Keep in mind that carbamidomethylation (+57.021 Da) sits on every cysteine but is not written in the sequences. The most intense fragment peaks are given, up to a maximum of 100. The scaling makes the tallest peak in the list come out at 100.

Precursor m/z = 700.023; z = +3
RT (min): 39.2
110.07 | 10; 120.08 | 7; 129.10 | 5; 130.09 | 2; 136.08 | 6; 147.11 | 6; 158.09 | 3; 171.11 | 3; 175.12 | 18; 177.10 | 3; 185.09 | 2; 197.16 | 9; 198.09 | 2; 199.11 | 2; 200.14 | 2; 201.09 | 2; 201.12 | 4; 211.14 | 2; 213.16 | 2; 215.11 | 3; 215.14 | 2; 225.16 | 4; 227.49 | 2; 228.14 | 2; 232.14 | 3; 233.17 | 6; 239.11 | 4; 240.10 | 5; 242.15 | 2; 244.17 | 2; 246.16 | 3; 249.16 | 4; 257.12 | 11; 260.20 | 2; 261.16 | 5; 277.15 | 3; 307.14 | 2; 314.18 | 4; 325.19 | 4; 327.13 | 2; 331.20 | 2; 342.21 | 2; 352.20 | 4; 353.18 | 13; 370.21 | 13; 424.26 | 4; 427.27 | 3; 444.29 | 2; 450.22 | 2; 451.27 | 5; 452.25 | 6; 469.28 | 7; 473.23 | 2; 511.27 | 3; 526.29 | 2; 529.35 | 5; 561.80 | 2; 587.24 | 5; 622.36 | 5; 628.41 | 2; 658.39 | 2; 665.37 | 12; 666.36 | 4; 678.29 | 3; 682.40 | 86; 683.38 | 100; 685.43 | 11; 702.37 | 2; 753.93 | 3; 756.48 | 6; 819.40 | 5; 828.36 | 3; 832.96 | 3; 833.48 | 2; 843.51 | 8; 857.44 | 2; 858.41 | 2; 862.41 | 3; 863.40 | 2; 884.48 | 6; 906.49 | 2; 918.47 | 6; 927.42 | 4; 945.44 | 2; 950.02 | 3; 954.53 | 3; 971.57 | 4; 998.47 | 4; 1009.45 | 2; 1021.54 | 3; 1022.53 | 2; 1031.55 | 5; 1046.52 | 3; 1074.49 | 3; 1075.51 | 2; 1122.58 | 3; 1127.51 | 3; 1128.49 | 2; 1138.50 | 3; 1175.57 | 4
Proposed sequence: GFGVDHSQVAEQSAGVLQLR, high
Chemical formula: C90H144N28O30 | Theoretical neutral mass: 2097.0603 Da | Intensity explained: 17% | Protein match: Malonyl-CoA decarboxylase, mitochondrial (MLYCD, A5PJC5) | Position in protein: 99-118 | Taxon: Bos taurus | Measured neutral mass: 2097.047 Da
Fragment assignments: 110.07 is immonium H, 120.08 is immonium F, 158.09 is y1-NH3, 175.12 is y1, 177.10 is a2, 307.14 is b6^2, 529.35 is y4, 628.41 is y5, 685.43 is y6, 756.48 is y7, 828.36 is b8, 843.51 is y8, 927.42 is b9, 954.53 is y9-NH3, 971.57 is y9, 998.47 is b10, 1127.51 is b11

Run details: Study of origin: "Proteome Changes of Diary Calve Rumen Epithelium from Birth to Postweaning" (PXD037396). The sample under study is from Bos taurus. Sample conditions: strain: Holstein; material: rumen epithelium. The protease here was trypsin. The instrument in this experiment was Q Exactive HF; ions were fragmented by HCD.